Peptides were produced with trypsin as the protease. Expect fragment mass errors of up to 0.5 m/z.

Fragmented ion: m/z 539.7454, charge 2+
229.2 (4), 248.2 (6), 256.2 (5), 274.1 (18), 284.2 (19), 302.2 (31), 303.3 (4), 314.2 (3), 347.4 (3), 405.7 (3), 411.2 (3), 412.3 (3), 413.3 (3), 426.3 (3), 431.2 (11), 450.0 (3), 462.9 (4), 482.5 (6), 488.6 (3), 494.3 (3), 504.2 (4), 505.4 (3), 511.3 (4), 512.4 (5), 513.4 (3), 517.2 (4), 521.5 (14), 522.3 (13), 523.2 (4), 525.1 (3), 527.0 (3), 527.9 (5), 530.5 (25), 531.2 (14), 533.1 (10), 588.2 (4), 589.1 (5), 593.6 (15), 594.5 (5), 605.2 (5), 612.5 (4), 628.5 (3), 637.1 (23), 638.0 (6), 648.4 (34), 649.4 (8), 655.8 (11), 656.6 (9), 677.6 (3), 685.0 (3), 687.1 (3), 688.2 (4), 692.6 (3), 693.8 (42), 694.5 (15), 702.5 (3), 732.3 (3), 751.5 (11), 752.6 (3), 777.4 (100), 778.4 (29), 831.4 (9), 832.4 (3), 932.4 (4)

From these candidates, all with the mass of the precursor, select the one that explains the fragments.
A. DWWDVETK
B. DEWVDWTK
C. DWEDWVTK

Answer: C (DWEDWVTK).

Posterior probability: 99%
Assignments: 248.2 [y2]; 274.1 [a2]; 284.2 [b2-H2O]; 302.2 [b2]; 347.4 [y3]; 431.2 [b3]; 648.4 [y5]; 649.4 [y5+i]; 732.3 [b5]; 777.4 [y6]; 778.4 [y6+i]; 831.4 [b6]; 832.4 [b6+i]; 932.4 [b7]